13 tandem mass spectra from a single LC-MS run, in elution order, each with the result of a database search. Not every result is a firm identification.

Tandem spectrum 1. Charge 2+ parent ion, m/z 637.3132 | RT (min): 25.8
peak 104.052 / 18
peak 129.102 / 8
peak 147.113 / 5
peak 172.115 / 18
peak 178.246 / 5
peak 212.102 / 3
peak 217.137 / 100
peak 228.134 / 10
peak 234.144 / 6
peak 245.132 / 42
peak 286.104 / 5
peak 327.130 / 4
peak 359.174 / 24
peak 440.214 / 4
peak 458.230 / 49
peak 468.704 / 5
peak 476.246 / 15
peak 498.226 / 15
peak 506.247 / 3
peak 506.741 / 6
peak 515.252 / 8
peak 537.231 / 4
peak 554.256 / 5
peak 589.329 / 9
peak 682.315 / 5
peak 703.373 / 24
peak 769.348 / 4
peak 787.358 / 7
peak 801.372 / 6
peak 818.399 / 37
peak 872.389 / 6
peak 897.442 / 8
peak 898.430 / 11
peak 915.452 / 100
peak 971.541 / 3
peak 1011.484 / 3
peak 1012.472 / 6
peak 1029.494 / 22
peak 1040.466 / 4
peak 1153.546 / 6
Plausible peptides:
- MINPN(deam)NINQSK | 0.95
Annotated peaks:
ion	m/z
a2	217.14
y8	915.45
y8++	458.23
b2	245.13
y7	818.40
b3	359.17
y6	703.37
y9	1029.49
immonium M	104.05
y4	476.25
y8-NH3	898.43
int IN	228.13
y5	589.33
y8-H2O	897.44
y1-H2O	129.10
y9++	515.25
y9-NH3	1012.47
y2	234.14
y9-NH3++	506.74
y7-NH3	801.37
int PN(deam)NIN	554.26
int PN(deam)NINQ	682.32
y1	147.11
int NPN(deam)	327.13
int INPN(deam)	440.21
y9-H2O	1011.48
y9-H2O++	506.25
int NP	212.10

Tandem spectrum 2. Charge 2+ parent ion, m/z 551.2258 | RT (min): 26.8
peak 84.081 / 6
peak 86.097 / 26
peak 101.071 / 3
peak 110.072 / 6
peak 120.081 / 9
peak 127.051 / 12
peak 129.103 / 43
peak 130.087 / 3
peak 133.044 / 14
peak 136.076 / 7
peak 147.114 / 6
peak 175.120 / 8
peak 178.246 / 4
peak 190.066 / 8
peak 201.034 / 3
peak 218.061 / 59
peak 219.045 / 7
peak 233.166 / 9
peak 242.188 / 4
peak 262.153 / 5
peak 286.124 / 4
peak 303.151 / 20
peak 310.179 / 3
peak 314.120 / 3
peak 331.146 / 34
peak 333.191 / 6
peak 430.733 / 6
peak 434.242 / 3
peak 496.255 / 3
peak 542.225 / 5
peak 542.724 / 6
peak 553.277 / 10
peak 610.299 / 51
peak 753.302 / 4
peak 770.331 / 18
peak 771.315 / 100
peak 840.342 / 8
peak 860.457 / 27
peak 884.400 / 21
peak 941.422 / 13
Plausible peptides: no confident match

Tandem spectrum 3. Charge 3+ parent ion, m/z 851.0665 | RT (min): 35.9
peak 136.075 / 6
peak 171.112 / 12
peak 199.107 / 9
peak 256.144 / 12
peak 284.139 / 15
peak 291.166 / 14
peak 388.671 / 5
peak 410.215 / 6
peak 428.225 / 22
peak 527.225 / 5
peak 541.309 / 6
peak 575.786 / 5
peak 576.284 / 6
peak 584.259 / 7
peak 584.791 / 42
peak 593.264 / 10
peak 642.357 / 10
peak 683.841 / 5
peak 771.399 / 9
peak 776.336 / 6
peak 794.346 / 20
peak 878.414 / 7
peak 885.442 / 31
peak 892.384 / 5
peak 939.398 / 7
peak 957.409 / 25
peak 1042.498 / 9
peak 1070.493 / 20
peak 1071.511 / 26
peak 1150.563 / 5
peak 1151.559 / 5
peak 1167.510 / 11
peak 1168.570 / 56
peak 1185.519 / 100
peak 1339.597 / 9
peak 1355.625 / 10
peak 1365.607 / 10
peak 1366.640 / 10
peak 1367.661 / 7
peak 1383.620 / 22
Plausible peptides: no peptide assigned

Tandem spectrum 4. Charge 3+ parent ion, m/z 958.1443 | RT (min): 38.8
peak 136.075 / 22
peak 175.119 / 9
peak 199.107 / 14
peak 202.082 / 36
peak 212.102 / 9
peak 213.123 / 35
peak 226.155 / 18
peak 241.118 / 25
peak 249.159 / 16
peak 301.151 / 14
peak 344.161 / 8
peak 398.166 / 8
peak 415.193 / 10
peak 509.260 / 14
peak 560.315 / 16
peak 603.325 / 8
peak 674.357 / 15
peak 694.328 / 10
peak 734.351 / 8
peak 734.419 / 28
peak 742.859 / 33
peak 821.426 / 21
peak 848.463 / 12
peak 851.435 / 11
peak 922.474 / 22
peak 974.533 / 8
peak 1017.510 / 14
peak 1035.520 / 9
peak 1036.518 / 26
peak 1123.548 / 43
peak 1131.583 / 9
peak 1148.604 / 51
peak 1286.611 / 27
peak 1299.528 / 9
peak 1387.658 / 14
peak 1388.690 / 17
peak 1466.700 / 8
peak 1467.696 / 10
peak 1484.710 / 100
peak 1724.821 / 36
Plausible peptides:
- SNVNPKPNPSLPE(me)PTYSNTFNGTGGIR | 0.90
Annotated peaks:
ion	m/z
y14	1484.71
b11	1148.60
y11	1123.55
y16	1724.82
b2	202.08
int PE(me)-CO	213.12
y14++	742.86
y12	1286.61
y10	1036.52
int PE(me)	241.12
y9	922.47
immonium Y	136.08
y8	821.43
int PK	226.16
y6	560.32
y7	674.36
int PT	199.11
b10-H2O	1017.51
y13	1387.66
b3	301.15
b10-H2O++	509.26
b8	851.44
b4	415.19
y14-NH3	1467.70
y13++	694.33
b10	1035.52
y1	175.12
int NP	212.10
b11-NH3	1131.58
y14-NH3++	734.35
y14-H2O	1466.70
b4-NH3	398.17

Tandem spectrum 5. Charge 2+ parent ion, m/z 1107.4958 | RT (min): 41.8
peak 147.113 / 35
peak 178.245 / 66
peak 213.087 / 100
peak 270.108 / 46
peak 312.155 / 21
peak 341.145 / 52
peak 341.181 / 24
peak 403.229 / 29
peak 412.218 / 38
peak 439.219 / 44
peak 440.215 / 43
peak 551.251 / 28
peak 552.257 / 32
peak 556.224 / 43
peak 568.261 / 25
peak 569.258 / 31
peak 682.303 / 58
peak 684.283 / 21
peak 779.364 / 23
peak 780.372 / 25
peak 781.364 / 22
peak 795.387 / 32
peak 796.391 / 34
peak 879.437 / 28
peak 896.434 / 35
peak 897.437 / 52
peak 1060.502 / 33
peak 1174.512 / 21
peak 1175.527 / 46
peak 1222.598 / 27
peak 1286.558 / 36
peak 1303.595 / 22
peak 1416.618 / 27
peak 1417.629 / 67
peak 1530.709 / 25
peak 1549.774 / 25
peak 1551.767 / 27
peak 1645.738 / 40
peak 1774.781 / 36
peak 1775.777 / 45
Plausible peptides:
- AGPDVEDIN(deam)QDYTLNEYEK | 0.50
- AGPDVEDINQ(deam)DYTLNEYEK | 0.20
- AGPDVEDINQDYTLNEYEK with an M+1 precursor | 0.15
Annotated peaks for the first candidate:
ion	m/z
int PD	213.09
y5	682.30
b4	341.15
int GPD	270.11
b16	1775.78
y3	439.22
b5	440.22
int PDVED	556.22
y13	1645.74
a5	412.22
y14	1774.78
y7	896.43
y1	147.11
y6	795.39
b6	569.26
b6-H2O	551.25
y4	568.26
y12	1530.71
b8-H2O	779.36
b7	684.28
y9	1174.51
int PDV	312.16

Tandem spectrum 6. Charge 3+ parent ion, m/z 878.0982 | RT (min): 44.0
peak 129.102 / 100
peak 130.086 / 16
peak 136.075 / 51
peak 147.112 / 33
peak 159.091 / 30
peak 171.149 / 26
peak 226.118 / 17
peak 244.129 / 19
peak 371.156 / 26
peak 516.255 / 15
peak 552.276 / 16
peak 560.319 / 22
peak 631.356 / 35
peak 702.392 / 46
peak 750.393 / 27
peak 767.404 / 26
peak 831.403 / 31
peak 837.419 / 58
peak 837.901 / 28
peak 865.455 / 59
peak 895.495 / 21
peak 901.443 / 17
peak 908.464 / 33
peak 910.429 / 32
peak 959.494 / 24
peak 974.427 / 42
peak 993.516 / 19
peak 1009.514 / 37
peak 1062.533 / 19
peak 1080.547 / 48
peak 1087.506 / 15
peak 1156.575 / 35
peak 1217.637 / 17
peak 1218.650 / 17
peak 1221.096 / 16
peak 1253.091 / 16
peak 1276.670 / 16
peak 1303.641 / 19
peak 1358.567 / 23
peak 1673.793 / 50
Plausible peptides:
- KN(deam)M(ox)NLNVKPGTDFYQYAAGGWLK | 0.40
- KNM(ox)N(deam)LNVKPGTDFYQYAAGGWLK | 0.35
- KNM(ox)NLN(deam)VKPGTDFYQYAAGGWLK | 0.25
Annotated peaks for the first candidate:
ion	m/z
y1-H2O	129.10
y8	865.46
immonium Y	136.08
y15	1673.79
y7	702.39
y10	1156.58
y6	631.36
y1	147.11
b7	831.40
immonium W	159.09
b7-CH4SO	767.40
int PGTD	371.16
b8	959.49
y5	560.32
b8-CH4SO	895.50
b2	244.13
y11	1303.64
y9	993.52
y16++	901.44
b2-H2O	226.12
y1-NH3	130.09

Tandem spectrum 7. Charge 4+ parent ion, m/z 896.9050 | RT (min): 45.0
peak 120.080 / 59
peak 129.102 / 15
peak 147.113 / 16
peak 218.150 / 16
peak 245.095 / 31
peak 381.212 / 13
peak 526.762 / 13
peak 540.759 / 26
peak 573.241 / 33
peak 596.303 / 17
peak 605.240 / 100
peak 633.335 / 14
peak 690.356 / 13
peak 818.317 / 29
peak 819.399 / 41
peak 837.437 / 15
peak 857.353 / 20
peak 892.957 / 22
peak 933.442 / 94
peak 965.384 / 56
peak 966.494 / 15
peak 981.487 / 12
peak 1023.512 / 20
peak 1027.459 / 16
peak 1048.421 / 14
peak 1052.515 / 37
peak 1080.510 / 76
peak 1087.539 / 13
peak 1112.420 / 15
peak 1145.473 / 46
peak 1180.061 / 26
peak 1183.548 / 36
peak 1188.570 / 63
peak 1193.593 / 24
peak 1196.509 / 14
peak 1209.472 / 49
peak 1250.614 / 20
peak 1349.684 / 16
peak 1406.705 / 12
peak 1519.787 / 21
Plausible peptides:
- LRDTFGENFIGVGIHQFNQSDPM(ox)FC(cys)TNYAK | 0.85
- another sequence or form | 0.15
Annotated peaks:
ion	m/z
y9++	605.24
b8	933.44
b9	1080.51
b21++	1188.57
immonium F	120.08
y7	965.38
y9	1209.47
y9-CH4SO	1145.47
b7	819.40
a9	1052.52
y9-CH4SO++	573.24
int PM(ox)	245.10
y6	818.32
b21-NH3++	1180.06
b9++	540.76
b10	1193.59
b16++	892.96
b14	1519.79
b18++	1023.51
b11	1250.61
y5	596.30
y1	147.11
y2	218.15
b12	1349.68
y8	1112.42
b17++	966.49
y1-H2O	129.10
b5	633.34
y20++	1196.51
y8-CH4SO	1048.42
b19++	1087.54
y3	381.21
b6	690.36
b13	1406.71

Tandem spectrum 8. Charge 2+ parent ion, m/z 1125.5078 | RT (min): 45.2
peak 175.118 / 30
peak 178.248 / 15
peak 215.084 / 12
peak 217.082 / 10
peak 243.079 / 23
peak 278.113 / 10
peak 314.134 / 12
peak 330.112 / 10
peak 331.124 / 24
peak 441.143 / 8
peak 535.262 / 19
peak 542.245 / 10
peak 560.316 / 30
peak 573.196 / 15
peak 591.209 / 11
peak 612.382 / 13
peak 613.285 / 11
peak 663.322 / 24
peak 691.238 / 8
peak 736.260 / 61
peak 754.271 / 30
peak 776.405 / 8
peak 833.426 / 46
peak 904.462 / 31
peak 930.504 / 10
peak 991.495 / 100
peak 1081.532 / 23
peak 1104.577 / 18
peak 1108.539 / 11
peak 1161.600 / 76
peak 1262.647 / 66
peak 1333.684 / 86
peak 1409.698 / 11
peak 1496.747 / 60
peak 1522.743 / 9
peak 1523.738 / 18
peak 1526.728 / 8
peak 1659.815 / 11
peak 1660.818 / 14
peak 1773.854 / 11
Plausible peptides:
- (ac)-SMSENYYATGLSAGIQSSWR | 0.45
- (ac)-SMSENYYATGISAGIQSSWR | 0.45
Annotated peaks for the first candidate:
ion	m/z
y9	991.50
y13	1333.68
y11	1161.60
y12	1262.65
b6-H2O	736.26
y14	1496.75
y7	833.43
y8	904.46
y1	175.12
b6	754.27
int SEN	331.12
y5	663.32
b2-H2O	243.08
y4	535.26
y10	1104.58
b5-H2O	573.20
y15 iso1	1660.82
y15	1659.82
b5	591.21
y16	1773.85
int NY	278.11
b3-H2O	330.11
int SE	217.08
y6	776.41

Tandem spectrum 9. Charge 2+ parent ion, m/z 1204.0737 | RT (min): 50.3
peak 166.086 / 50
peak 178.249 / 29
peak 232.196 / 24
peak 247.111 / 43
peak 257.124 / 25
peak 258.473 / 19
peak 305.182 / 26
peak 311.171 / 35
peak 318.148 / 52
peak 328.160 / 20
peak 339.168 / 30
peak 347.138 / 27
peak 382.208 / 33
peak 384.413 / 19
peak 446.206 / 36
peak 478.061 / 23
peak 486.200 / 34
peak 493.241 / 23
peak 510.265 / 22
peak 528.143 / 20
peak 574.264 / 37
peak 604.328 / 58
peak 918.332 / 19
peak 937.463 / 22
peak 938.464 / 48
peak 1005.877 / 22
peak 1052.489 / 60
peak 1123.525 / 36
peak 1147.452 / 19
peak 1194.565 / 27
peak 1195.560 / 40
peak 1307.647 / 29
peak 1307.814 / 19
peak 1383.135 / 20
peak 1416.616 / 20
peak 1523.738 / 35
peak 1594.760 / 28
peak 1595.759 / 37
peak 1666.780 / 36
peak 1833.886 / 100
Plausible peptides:
- VM(ox)AQGAPAAATDLAADFAN(deam)GELTGK | 0.95
Annotated peaks:
ion	m/z
y19	1833.89
y10	1052.49
y6	604.33
b3	318.15
b2	247.11
prec-NH3++	1195.56
y16 iso1	1595.76
b6	574.26
b4	446.21
y11	1123.53
int APAA	311.17
b5-NH3	486.20
b4-CH4SO	382.21
y13	1307.65
y16	1594.76
int M(ox)AQ	347.14
y12	1194.57
y3	305.18
int AQG	257.12
y9	937.46
b6-CH4SO	510.27
int AQGA	328.16

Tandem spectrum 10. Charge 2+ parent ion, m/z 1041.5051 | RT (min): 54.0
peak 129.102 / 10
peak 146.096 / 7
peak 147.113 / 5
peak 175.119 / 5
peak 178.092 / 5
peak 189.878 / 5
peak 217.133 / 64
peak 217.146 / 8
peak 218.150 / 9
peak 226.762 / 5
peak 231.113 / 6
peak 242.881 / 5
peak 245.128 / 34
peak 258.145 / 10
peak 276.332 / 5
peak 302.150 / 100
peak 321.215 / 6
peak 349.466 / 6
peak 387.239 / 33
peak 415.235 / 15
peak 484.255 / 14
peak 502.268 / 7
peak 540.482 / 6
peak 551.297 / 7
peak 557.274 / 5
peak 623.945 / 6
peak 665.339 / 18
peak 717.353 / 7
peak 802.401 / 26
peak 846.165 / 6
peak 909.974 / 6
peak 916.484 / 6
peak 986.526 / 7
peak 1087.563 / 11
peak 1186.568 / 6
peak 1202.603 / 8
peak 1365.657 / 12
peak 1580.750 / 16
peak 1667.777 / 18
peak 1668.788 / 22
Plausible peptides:
- (+26)-AFGISSQYDTAIHNWFAK | 0.85
- another sequence or form | 0.15
Annotated peaks:
ion	m/z
b3	302.15
a2	217.13
b2	245.13
a4	387.24
y6	802.40
y14 iso1	1668.79
y5	665.34
y14	1667.78
y13	1580.75
b4	415.24
b5-H2O	484.26
y11	1365.66
y9	1087.56
y1-H2O	129.10
int GIS	258.15
y2	218.15
y10	1202.60
b5	502.27
y4	551.30
b7	717.35
y8	986.53
y1	147.11

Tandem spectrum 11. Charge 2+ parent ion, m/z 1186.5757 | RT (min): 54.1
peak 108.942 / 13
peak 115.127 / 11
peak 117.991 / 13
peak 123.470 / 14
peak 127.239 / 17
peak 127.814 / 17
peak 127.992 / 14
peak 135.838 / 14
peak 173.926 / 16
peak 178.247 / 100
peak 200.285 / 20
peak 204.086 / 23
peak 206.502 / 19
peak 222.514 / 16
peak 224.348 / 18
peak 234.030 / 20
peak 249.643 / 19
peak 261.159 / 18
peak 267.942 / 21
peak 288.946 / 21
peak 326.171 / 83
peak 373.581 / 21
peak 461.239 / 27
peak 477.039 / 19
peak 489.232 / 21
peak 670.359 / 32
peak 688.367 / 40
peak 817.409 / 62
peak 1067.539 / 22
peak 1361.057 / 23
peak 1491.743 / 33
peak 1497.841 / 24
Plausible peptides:
- (+26)-IADYKAEPIM(ox)MSLLSSNDFGK | 0.20
- (+26)-IADYKAEPIMM(ox)SLLSSNDFGK | 0.15
- another sequence or form | 0.65
Annotated peaks for the first candidate:
ion	m/z
b3	326.17
b7	817.41
b6	688.37
y14-CH4SO	1491.74
b6-H2O	670.36
a4	461.24
y10	1067.54
b4	489.23

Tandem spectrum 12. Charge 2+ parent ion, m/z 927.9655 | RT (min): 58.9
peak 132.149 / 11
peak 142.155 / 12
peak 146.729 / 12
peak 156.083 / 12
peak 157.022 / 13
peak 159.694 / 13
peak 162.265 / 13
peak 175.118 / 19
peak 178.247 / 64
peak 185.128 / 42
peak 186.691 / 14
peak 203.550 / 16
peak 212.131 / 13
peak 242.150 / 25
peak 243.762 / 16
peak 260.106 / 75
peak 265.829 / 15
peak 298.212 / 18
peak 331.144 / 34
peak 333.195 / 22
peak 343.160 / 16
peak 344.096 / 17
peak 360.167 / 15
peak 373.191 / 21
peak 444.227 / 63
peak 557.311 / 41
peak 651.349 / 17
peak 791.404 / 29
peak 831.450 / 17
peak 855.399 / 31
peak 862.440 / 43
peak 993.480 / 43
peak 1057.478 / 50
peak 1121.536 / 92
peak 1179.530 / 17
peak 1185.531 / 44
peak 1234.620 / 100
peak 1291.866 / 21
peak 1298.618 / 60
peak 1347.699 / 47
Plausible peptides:
- LAMQIIQMAGM(ox)YLGE(me)R | 0.85
- another sequence or form | 0.15
Annotated peaks:
ion	m/z
y11-CH4SO	1234.62
y10-CH4SO	1121.54
int MAG	260.11
b4	444.23
y11	1298.62
y9	1057.48
y12-CH4SO	1347.70
y10	1185.53
y8-CH4SO	862.44
y9-CH4SO	993.48
b2	185.13
b5	557.31
int AMQ	331.14
y7	855.40
y7-CH4SO	791.40
int MQI	373.19
y1	175.12
y5	651.35

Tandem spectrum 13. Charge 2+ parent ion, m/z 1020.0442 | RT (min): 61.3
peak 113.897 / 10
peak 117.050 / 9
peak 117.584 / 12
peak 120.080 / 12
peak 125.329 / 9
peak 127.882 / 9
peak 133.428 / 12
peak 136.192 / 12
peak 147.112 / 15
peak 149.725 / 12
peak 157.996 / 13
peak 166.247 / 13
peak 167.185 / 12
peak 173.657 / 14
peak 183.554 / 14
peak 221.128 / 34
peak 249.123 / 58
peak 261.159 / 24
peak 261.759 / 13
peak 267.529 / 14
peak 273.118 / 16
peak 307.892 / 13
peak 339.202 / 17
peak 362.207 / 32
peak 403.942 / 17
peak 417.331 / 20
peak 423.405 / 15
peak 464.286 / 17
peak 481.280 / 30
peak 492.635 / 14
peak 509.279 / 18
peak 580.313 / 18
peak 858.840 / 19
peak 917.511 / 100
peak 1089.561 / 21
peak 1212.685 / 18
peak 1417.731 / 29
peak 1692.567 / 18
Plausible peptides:
- TFLFIGTGLGDPQIN(deam)GIFK | 0.85
- another sequence or form | 0.15
Annotated peaks:
ion	m/z
y8	917.51
b2	249.12
a2	221.13
b3	362.21
a4	481.28
y14	1417.73
int FL	261.16
y10	1089.56
b4	509.28
y4	464.29
int PQI	339.20
y1	147.11
immonium F	120.08

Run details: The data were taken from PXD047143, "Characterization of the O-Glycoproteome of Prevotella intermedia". This sample is of Prevotella intermedia ATCC 25611 = DSM 20706 origin. Conditions of this sample: strain: ATCC 25611. Digestion of the proteins employed trypsin. Analysis was carried out on Orbitrap Fusion Lumos.